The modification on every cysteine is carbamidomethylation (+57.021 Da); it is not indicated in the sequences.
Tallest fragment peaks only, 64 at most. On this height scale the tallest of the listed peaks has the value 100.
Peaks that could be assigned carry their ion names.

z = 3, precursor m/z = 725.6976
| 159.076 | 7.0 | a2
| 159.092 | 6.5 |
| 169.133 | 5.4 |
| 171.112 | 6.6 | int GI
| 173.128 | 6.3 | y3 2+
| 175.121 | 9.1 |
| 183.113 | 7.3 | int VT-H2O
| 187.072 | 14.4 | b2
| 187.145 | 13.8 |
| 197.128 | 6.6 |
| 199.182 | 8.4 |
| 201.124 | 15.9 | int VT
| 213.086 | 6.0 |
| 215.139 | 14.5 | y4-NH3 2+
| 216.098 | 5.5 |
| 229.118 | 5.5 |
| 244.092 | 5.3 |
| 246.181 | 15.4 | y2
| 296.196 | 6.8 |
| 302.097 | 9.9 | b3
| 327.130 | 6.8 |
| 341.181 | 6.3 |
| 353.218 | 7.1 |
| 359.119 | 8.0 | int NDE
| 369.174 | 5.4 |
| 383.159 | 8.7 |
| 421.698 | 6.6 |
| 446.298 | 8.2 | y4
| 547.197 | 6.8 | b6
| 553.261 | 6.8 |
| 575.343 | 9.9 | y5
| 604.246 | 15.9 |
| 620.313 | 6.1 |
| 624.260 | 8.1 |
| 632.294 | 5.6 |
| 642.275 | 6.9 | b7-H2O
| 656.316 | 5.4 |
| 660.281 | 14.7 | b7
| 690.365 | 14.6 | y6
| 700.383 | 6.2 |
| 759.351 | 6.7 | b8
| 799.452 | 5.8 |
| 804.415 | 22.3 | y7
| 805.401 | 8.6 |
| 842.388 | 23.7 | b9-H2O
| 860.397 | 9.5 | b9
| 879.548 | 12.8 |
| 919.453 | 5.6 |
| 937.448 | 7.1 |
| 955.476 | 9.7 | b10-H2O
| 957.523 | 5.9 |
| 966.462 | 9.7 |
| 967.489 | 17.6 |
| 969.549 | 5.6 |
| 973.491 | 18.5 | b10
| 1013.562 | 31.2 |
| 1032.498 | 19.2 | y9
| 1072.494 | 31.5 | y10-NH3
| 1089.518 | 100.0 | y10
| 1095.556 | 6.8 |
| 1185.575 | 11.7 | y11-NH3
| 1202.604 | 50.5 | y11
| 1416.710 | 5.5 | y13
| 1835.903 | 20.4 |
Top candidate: ADDSTGIVTILGNNNDETVVK - 0.99
Mods: none
Formula: C90H151N25O37
Theoretical neutral mass: 2174.0703 Da
Precursor mass error: +0.3 ppm
Explained intensity: 60%
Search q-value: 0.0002
Observed mass: 2174.071 Da
Residues whose order the peaks leave open: A1-D2, S4-G6, V20-K21

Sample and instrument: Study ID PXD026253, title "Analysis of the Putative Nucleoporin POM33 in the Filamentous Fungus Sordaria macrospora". Taxonomy: Sordaria macrospora. Experimental condition: material: mycelium; medium: biomalt maize medium (BMM), liquid; time: 3 days growth; extract: anti-TagRFP-T pulldown, in-gel tryptic digest. Digestion protease: trypsin. Spectrometer: Q Exactive HF. Fragments with a clear isotope pattern were recalculated as singly charged ions.